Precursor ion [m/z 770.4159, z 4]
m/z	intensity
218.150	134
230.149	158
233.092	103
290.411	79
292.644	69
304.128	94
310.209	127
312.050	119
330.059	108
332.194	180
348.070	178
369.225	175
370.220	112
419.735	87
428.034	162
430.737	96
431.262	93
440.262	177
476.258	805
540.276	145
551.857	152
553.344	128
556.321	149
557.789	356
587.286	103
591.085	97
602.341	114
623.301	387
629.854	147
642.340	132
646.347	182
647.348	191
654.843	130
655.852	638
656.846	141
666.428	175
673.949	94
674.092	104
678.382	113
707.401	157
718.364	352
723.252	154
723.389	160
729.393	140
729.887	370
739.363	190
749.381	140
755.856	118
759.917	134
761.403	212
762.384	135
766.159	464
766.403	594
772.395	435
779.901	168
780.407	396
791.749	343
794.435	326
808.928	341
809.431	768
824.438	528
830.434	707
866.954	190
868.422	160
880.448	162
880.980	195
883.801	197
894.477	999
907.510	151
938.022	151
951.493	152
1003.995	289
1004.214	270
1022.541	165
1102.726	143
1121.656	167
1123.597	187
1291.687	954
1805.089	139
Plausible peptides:
1) RAQVAGRPDYPVFTTKPATDLSYLVNAK, 99%
Mods: none
Bond coverage: 16 of 27
Protein: Bifunctional protein PutA (putA, A0A0H3C5Q1)
Position in protein: 352-379
Protein's organism: Caulobacter vibrioides
Residues whose order the peaks leave open: R1-R7, P8-D9, P11-V12, P17-A18, Y23-L24, A27-K28
Explained peaks:
| m/z | ion |
|---|---|
| 218.15 | y2 |
| 332.19 | y3 |
| 431.26 | y4 |
| 707.40 | y6 |
| 794.44 | y7 |
| 907.51 | y8 |
| 1022.54 | y9 |
| 1123.60 | y10 |
| 1291.69 | y12 |
| 646.35 | y12++ |
| 370.22 | b7++ |
| 476.26 | b9++ |
| 557.79 | b10++ |
| 655.85 | b12++ |
| 729.39 | b13++ |
| 779.90 | b14++ |
| 830.43 | b15++ |
| 894.48 | b16++ |
| 647.35 | b12-NH3++ |
| 766.16 | parent-NH3++++ |
| 766.40 | parent-NH3++++ isotope |

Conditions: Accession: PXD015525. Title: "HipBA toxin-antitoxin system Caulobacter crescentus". This one is from Caulobacter vibrioides NA1000. The sample: strain: NA1000; material: cells; genotype: wild type; time: exponential phase; medium: PYE; extract: SCX fraction, IMAC phosphopeptide enrichment. The sample was digested using trypsin. For these measurements the instrument was Q Exactive and fragmentation was done by HCD.